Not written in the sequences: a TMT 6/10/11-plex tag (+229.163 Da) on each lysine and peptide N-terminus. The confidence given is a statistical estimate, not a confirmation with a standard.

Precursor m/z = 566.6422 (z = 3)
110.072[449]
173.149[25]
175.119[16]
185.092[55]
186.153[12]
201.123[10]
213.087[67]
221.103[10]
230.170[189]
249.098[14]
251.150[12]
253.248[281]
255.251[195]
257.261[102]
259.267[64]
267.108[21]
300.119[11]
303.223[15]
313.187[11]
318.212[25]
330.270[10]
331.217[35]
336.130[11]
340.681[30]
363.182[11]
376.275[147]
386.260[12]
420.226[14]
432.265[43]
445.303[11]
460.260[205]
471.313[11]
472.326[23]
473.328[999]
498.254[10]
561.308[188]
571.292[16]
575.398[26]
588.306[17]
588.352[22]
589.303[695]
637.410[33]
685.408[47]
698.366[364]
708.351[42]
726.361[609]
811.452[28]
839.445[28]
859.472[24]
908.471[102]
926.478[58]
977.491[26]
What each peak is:
| m/z | ion |
|---|---|
| 376.275 | y1 +K |
| 473.328 | y2 +P |
| 588.352 | y3 +D |
| 685.408 | y4 +P |
| 859.472 | y6 +SS |
| 331.217 | b1 +T |
| 460.260 | b2 +E |
| 589.303 | b3 +E |
| 726.361 | b4 +H |
| 839.445 | b5 +L |
| 420.226 | b5^2 |
| 926.478 | b6 +S |
| 571.292 | b3-H2O |
| 708.351 | b4-H2O |
| 908.471 | b6-H2O |
| 498.254 | b7-H2O^2 |
| 303.223 | a1 |
| 432.265 | a2 |
| 561.308 | a3 |
| 698.366 | a4 |
| 811.452 | a5 |
| 185.092 | internal SP |
| 201.123 | internal LS |
| 213.087 | internal PD |
| 249.098 | internal EH-H2O |
| 251.150 | internal HL |
| 267.108 | internal EH |
| 300.119 | internal SPD |
| 110.072 | Imm-H |
| 230.170 | cleaved tag |
Best match: TEEHLSSPDPK
ID confidence: near certain, 99%
Mods: only the fixed ones; Calculated mass: 1696.9038 Da; Bonds covered: 10 of 10

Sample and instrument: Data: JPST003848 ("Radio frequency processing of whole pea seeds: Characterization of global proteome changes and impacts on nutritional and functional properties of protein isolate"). The sample is from Lathyrus oleraceus subsp. oleraceus. Experimental condition: material: seed protein isolate. The protease here was trypsin. Tandem mass spectra were obtained on Q Exactive.